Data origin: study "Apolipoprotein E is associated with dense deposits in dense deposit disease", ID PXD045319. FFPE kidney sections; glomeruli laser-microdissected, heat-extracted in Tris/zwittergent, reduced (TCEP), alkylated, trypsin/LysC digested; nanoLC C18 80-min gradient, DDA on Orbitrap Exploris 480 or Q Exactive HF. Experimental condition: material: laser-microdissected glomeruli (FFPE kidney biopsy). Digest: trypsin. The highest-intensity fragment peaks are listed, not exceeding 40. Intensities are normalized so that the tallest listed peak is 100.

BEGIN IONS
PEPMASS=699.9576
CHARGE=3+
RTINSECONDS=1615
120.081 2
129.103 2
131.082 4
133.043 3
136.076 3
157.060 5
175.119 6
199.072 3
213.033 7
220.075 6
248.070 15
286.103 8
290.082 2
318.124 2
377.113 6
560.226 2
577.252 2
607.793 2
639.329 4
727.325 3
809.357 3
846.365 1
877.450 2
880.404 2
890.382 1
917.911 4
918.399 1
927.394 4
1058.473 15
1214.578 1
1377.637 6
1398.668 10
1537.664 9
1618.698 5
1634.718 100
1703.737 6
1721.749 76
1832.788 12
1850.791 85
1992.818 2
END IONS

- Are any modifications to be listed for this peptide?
  Yes, specifically carbamidomethylation on C2, deamidation on Q3, carbamidomethylation on C6 and carbamidomethylation on C16.

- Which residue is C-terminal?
  Arginine (R)

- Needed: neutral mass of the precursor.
  Take the m/z, subtract 1.00728, multiply what remains by 3, and you get 2096.851 Da.

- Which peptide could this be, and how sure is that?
  SC[+57.0215]Q[+0.9840]SPC[+57.0215]YRPAYGSTFC[+57.0215]R (prob. 0.99)

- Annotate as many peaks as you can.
  175.119 [y1] | 727.325 [y6] | 890.382 [y7] | 1058.473 [y9] | 1214.578 [y10] | 607.793 [y10 2+] | 1377.637 [y11] | 1537.664 [y12] | 1634.718 [y13] | 1721.749 [y14] | 1850.791 [y15] | 248.070 [b2] | 377.113 [b3] | 318.124 [y2-NH3] | 809.357 [y13-NH3 2+] | 1703.737 [y14-H2O] | 1832.788 [y15-H2O] | 1992.818 [y16-H2O] | 560.226 [b9-H2O 2+] | 220.075 [a2] | 290.082 [int(C[+57.0215]Q[+0.9840])] | 577.252 [int(PC[+57.0215]YR)] | 120.081 [imm(F)] | 133.043 [imm(C(cam))] | 136.076 [imm(Y)]

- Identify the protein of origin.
  Keratin-associated protein 13-2 (KRTAP13-2, Q52LG2), residues 156 to 172.